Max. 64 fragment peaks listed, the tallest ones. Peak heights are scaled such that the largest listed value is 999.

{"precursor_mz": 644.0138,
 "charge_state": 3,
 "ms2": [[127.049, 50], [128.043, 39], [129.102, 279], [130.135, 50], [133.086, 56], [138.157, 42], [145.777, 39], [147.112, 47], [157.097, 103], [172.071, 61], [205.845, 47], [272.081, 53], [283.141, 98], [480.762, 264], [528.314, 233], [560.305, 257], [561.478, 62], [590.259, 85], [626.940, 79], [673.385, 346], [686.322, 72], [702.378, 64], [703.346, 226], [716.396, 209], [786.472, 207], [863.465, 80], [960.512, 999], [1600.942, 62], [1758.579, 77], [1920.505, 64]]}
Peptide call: QADFQLIEAQLLGNLEK
Certainty: 90%
Mods: none
Formula: C86H140N22O28
Share of listed intensity explained: 35%
Bonds covered: 6 of 16
Observed mass: 1929.020 Da
Residues whose order the peaks leave open: Q1-Q5, I7-Q10, G13-E16
Identified fragments: 129.10 y1-H2O | 147.11 y1 | 560.31 y5 | 590.26 b5 | 673.39 y6 | 686.32 b6-NH3 | 703.35 b6 | 786.47 y7

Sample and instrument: The study's record names Spodoptera frugiperda and Trichoplusia ni. Sample details: strain: High Five; material: cells; extract: tryptic peptides, high pH reversed-phase prefractionated; method: MaxQuant Andromeda peak list, HCD FTMS. The peptides result from digestion with trypsin. Processing: isotope clusters collapsed and converted to charge 1; other peaks left as measured.